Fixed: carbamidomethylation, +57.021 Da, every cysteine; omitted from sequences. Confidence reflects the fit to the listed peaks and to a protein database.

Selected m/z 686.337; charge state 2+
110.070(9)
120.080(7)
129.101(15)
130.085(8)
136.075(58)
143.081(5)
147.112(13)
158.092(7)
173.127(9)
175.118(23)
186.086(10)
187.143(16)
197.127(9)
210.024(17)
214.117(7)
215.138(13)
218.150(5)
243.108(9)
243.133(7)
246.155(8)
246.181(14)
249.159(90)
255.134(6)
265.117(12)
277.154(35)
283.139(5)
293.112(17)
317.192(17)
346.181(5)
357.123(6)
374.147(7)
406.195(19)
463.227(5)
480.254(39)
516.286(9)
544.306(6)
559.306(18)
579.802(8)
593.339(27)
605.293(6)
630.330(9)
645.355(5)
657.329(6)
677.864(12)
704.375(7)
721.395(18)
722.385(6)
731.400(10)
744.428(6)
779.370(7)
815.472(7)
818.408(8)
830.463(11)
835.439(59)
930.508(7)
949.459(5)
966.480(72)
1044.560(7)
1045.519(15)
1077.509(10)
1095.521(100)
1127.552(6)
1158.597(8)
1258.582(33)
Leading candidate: IYEMNQIYAAR
Probability correct: 99%
Modified residues: none | Monoisotopic mass: 1370.6653 Da | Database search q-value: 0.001 | Measured neutral mass: 1370.659 Da | Cleavage: one end was not made by the enzyme | Stretches of unproven order: none
Ion assignments: Imm-Y (136.075), internal AA (143.081), y1-NH3 (158.092), y1 (175.118), internal NQ (243.108), y2 (246.155), a2 (249.159), internal YE-CO (265.117), b2 (277.154), internal YE (293.112), y3 (317.192), internal MNQ (374.147), b3 (406.195), y4-NH3 (463.227), y4 (480.254), y5 (593.339), y6-NH3 (704.375), y6 (721.395), y7-NH3 (818.408), y7 (835.439), y8-NH3 (949.459), y8 (966.480), y9-H2O (1077.509), y9 (1095.521), y10 (1258.582)

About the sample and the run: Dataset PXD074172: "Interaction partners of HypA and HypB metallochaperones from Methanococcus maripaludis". Biological source: Methanococcus maripaludis. The sample: material: Strep-Tactin affinity-purified protein complexes. The protein sample was treated with trypsin for digestion. Measurements were performed with Orbitrap Fusion Lumos as the instrument.